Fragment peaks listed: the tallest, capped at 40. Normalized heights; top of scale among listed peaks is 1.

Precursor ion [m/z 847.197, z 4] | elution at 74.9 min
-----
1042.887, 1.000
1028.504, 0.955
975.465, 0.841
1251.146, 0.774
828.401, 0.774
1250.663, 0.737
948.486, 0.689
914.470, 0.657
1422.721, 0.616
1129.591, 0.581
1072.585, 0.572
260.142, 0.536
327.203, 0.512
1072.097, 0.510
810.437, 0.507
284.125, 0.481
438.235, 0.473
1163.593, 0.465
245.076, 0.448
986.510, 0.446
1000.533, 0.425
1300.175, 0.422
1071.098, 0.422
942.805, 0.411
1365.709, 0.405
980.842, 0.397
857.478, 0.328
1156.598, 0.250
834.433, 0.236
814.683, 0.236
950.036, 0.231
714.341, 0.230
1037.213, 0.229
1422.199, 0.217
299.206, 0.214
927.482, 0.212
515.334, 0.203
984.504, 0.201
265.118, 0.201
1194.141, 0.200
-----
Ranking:
1. MKGLIDEVNQDFTNRINKLKNSLFEYQK (0.90)
Modifications: none; Molecular formula: C150H241N41O46S; Theoretical neutral mass: 3384.7500 Da; Share of listed intensity explained: 46%; Protein match: Fibrinogen alpha chain (FGA, P02671); Location: 70-97; Stretches of unproven order: M1-K2, G3-I5, D6-E7, F12-L19, S22-L23, F24-E25, Y26-K28
Fragment assignments: 245.076 (DE internal); 260.142 (b2+); 299.206 (KGL internal); 438.235 (y3+); 714.341 (y5+); 914.470 (y7+); 948.486 (y23+++); 1000.533 (b9+); 1028.504 (y8+); 1042.887 (y26+++); 1072.097 (y17++); 1129.591 (y18++); 1156.598 (y9+); 1250.663 (y20++); 1300.175 (y21++); 1422.199 (y23++)

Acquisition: Sample organism: Homo sapiens. Protein cleavage by trypsin. Note that fragmentation was by HCD.